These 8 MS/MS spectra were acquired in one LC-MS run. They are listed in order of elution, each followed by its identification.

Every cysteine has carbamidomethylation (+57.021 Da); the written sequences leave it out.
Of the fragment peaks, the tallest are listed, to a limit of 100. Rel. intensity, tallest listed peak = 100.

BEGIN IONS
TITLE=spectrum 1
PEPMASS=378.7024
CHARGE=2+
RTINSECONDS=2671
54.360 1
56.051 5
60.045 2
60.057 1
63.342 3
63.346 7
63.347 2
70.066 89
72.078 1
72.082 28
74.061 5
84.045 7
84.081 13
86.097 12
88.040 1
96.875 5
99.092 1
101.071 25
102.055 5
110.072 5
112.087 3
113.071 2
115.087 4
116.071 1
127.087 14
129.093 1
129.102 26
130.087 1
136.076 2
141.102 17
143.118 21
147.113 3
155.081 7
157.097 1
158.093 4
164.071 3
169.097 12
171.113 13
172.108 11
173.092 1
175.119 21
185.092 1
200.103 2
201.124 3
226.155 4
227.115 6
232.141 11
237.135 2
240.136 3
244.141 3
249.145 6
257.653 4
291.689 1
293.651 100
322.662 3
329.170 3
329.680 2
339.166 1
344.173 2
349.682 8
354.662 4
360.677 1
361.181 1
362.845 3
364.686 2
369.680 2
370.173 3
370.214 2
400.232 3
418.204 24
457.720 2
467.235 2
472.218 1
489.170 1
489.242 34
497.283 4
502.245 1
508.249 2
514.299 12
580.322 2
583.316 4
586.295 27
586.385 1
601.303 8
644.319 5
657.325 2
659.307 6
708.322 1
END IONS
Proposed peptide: VAPAGEGR
How sure: highly likely, 90%
Precursor mass error: -3.1 ppm; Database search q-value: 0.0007
Explained peaks:
ion	m/z
y1	175.119
y2	232.141
y3	361.181
y4	418.204
y5	489.242
y6	586.295
y6++	293.651
y7	657.325
y7++	329.170
b2	171.113
y1-NH3	158.093
y5-NH3	472.218
a2	143.118
int AP-CO	141.102
int AP	169.097
int APA	240.136
Imm-P	70.066
Imm-V	72.082
Imm-E-H2O	84.045
Imm-E	102.055
Imm-R-NH3	112.087

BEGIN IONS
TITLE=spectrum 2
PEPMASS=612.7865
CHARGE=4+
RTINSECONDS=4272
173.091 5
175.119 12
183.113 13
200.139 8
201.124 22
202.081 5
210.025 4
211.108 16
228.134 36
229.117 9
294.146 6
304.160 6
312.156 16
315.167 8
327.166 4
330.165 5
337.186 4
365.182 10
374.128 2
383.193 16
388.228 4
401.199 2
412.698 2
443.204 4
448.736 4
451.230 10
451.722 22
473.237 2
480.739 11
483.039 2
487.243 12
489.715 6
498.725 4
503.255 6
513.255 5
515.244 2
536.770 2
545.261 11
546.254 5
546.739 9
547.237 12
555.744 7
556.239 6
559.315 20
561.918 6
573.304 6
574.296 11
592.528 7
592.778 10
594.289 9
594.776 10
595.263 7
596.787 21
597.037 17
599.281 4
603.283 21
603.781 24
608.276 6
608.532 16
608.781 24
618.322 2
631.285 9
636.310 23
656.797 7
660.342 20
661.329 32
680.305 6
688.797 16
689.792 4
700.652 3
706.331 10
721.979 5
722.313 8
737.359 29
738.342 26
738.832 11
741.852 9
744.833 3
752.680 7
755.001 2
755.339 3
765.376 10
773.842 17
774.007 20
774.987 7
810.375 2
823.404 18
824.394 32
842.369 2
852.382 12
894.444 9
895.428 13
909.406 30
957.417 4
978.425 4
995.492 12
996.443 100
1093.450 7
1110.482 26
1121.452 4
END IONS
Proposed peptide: KGVSYTEHAVDGDEPGRDAM[Oxidation]AAR
How sure: almost certain, 99%
Precursor mass error: +1.4 ppm; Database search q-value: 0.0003
Explained peaks:
ion	m/z
y1	175.119
y9++	480.739
y10++	545.261
y12++	631.285
y13++	688.797
y14++	738.342
y15++	773.842
y16++	842.369
y16+++	561.918
y20+++	721.979
y21+++	755.001
y22+++	774.007
b7	765.376
b7++	383.193
b8++	451.722
b9++	487.243
b10++	536.770
b11++	594.289
b13++	680.305
b14++	744.833
b18++	957.417
y9-CH4SO++	448.736
y10-CH4SO++	513.255
y12-CH4SO++	599.281
y13-CH4SO++	656.797
y14-CH4SO++	706.331
y15-CH4SO++	741.852
y16-CH4SO++	810.375
b6-H2O	618.322
b8-NH3++	443.204
precursor-CH4SO++++	596.787
precursor-H2O++++	608.276
precursor-NH3++++	608.532
precursor-CH4SO++++ iso1	597.037
precursor-NH3++++ iso1	608.781
y20+++ iso1	722.313
y21+++ iso1	755.339

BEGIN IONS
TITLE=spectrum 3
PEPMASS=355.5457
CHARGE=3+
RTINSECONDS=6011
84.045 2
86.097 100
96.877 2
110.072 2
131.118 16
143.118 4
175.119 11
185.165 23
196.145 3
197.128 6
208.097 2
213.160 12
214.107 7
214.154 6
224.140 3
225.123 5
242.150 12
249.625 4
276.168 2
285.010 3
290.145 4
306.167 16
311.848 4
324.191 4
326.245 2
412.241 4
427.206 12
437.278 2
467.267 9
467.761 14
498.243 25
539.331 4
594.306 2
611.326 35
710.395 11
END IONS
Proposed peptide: LQLVLAHDR
How sure: almost certain, 99%
Precursor mass error: +1.4 ppm; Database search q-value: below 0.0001
Explained peaks:
ion	m/z
y1	175.119
y2	290.145
y3	427.206
y3++	214.107
y4	498.243
y4++	249.625
y5	611.326
y5++	306.167
y6	710.395
y7++	412.241
b2	242.150
y8-H2O++	467.267
y8-NH3++	467.761
b2-H2O	224.140
b2-NH3	225.123
b4-NH3	437.278
a2	214.154
int LV-CO	185.165
int LV	213.160
int LVL	326.245
Imm-Q-NH3	84.045
Imm-L/I	86.097
Imm-H	110.072

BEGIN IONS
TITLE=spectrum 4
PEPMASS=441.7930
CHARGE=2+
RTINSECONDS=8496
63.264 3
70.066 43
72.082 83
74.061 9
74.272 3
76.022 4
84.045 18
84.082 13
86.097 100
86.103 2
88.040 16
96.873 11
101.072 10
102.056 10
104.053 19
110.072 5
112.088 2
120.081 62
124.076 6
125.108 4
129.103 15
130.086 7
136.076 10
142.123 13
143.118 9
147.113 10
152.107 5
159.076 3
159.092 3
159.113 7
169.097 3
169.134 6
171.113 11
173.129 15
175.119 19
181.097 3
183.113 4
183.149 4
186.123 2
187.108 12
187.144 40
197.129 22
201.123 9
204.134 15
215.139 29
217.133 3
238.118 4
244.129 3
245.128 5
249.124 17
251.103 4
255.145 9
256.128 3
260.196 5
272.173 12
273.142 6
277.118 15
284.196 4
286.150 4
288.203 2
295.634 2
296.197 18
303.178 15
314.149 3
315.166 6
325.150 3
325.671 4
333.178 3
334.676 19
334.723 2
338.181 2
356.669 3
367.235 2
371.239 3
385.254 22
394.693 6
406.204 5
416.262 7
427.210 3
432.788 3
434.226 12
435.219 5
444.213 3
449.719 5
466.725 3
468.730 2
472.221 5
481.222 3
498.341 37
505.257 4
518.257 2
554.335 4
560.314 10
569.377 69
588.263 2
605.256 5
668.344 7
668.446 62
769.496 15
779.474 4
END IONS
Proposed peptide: LTVALLPR
How sure: almost certain, 99%
Precursor mass error: +1.8 ppm; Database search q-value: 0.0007
Explained peaks:
ion	m/z
y1	175.119
y2	272.173
y3	385.254
y4	498.341
y5	569.377
y6	668.446
y6++	334.723
y7	769.496
b2	215.139
y2-NH3	255.145
b2-H2O	197.129
b3-H2O	296.197
b4-H2O	367.235
a2	187.144
precursor-H2O++	432.788
int VA-CO	143.118
int VA	171.113
int TV-CO	173.129
int TV-H2O	183.113
int TV	201.123
int VAL	284.196
Imm-P	70.066
Imm-V	72.082
Imm-T	74.061
Imm-L/I	86.097
Imm-R-NH3	112.088

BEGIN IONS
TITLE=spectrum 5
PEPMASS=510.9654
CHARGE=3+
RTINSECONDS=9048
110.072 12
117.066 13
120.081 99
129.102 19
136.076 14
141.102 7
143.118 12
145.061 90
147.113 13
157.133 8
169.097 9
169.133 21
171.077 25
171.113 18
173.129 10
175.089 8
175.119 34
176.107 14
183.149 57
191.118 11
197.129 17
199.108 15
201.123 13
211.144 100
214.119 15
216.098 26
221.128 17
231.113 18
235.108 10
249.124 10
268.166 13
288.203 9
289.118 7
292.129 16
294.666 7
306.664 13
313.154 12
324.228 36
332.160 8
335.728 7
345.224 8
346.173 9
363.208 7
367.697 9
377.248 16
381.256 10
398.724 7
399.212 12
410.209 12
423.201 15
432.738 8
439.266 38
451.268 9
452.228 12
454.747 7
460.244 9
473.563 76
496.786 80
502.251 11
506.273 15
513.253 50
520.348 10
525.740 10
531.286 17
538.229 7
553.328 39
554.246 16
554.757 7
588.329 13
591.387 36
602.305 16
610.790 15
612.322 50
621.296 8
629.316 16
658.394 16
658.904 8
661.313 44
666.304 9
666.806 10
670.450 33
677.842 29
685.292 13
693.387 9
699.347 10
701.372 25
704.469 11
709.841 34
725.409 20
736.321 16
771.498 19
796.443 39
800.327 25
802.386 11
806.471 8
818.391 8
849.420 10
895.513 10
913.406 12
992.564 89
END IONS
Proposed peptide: SGAPLLPVAIVNSHR
How sure: almost certain, 99%
Precursor mass error: +4.3 ppm; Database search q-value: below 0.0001
Explained peaks:
ion	m/z
y1	175.119
y3	399.212
y4	513.253
y5	612.322
y5++	306.664
y6	725.409
y6++	363.208
y7	796.443
y7++	398.724
y8	895.513
y9	992.564
y9++	496.786
y10++	553.328
y12++	658.394
y12+++	439.266
b2	145.061
b3	216.098
b4	313.154
b9	806.471
a2	117.066
int PVA	268.166
int PLL	324.228
int PLLPV	520.348
int PLLPVA	591.387
Imm-H	110.072
Probably mixed in: LPTLGHIDFDTM[Oxidation]R [z=3] - b2 211.144, y3 423.201, y4 538.229, y6 800.327, y7 913.406

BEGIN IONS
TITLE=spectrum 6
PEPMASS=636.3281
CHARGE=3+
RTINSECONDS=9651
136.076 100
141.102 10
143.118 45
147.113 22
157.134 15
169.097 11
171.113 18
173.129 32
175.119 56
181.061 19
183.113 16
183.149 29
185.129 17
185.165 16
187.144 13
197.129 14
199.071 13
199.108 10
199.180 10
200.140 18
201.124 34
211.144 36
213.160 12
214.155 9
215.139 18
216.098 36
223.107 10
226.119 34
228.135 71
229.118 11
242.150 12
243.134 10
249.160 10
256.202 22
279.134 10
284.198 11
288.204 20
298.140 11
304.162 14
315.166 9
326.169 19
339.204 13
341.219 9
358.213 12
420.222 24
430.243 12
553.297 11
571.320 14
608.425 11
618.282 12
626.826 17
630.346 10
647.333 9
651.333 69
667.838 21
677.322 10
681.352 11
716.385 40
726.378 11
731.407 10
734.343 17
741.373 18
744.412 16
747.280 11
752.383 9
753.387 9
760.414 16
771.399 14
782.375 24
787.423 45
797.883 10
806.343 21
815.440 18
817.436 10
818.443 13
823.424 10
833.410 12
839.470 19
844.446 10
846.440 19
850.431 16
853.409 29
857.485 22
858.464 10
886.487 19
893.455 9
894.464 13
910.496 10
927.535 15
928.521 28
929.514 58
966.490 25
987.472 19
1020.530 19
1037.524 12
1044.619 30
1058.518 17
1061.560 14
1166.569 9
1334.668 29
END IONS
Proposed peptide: SQPLFPAEALAMPGAHNR
How sure: almost certain, 99%
Precursor mass error: +5.5 ppm; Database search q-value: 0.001
Explained peaks:
ion	m/z
y1	175.119
y6	651.333
y6++	326.169
y7	782.375
y8	853.409
y9	966.490
y10	1037.524
y11	1166.569
y13	1334.668
y13++	667.838
y14++	741.373
y16++	846.440
b2	216.098
b2-NH3	199.071

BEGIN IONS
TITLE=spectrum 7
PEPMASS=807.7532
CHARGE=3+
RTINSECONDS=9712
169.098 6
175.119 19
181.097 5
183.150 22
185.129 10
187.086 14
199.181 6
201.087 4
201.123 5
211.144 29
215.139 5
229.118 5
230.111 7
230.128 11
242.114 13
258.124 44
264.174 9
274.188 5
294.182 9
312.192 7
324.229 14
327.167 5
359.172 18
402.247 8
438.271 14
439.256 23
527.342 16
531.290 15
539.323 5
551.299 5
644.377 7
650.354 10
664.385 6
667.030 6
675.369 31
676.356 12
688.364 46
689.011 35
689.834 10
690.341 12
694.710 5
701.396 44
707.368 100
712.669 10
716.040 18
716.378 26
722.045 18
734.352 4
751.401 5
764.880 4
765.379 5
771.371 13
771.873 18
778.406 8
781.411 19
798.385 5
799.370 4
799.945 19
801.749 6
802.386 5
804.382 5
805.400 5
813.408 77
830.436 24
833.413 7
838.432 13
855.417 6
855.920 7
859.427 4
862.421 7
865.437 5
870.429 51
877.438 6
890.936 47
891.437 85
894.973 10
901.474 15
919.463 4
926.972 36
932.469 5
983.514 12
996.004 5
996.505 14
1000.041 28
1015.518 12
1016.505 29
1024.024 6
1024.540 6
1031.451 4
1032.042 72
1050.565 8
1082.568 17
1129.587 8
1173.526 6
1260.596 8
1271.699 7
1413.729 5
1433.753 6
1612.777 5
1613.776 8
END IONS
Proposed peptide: AWTPLLNPDPSQGAM[Oxidation]AIDRPVR
How sure: almost certain, 99%
Precursor mass error: +4.4 ppm; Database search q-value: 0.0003
Explained peaks:
ion	m/z
y1	175.119
y2	274.188
y4	527.342
y4++	264.174
y10++	551.299
y13	1413.729
y13++	707.368
y14++	764.880
y15++	813.408
y16++	870.429
y17++	926.972
y18++	983.514
y19++	1032.042
y19+++	688.364
y20++	1082.568
y20+++	722.045
b2	258.124
b3	359.172
y13-CH4SO++	675.369
y15-CH4SO++	781.411
y16-CH4SO++	838.432
y17-CH4SO++	894.973
y19-CH4SO++	1000.041
y20-CH4SO++	1050.565
b6-H2O	664.385
a2	230.128
precursor-H2O+++	801.749
int TPL-H2O	294.182
int TPL	312.192
int PLL	324.229
int PLLN	438.271
int PLLNPD	650.354
y14++ iso1	765.379

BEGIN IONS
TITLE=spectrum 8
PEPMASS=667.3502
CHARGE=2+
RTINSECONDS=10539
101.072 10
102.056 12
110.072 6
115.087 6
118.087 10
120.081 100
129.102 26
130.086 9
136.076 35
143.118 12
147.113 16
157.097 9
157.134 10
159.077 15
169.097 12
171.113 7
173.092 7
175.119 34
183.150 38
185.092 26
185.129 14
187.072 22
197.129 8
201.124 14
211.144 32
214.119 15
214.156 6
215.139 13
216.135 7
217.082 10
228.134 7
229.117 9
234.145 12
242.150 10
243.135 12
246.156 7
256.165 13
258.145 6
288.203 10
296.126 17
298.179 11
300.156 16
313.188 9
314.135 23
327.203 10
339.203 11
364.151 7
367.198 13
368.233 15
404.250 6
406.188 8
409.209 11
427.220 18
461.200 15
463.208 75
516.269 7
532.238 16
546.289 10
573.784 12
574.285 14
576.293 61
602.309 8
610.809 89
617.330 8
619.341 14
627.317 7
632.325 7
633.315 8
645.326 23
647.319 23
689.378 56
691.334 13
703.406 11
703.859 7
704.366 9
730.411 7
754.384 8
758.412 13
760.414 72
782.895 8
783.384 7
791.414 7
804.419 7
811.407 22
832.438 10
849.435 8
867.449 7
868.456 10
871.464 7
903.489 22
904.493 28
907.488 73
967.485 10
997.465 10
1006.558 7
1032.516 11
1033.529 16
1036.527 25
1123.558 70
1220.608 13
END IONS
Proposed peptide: LPSEFALLGCAR
How sure: almost certain, 99%
Precursor mass error: -0.1 ppm; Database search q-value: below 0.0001
Explained peaks:
ion	m/z
y1	175.119
y2	246.156
y3	406.188
y4	463.208
y5	576.293
y6	689.378
y7	760.414
y8	907.488
y9	1036.527
y10	1123.558
y11	1220.608
y11++	610.809
b2	211.144
b3	298.179
b4	427.220
b5	574.285
b6	645.326
b7	758.412
b4-H2O	409.209
b6-H2O	627.317
a2	183.150
a5	546.289
a6	617.330
a7	730.411
int LG-CO	143.118
int PS-CO	157.097
int AL-CO	157.134
int LG	171.113
int PS	185.092
int AL	185.129
int SE	217.082
int PSE-H2O	296.126
int PSE	314.135
int SEF	364.151
int PSEFA	532.238
Imm-E	102.056
Imm-F	120.081

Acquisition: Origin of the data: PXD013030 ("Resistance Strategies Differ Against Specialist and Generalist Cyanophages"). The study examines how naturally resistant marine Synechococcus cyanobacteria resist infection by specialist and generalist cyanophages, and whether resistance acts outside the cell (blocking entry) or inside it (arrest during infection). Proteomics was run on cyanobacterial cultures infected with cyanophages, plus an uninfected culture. Sample conditions: organism: Synechococcus; treatment: cyanophage infection. Cleaved with trypsin. The spectra come from Q Exactive, and fragmentation was by HCD.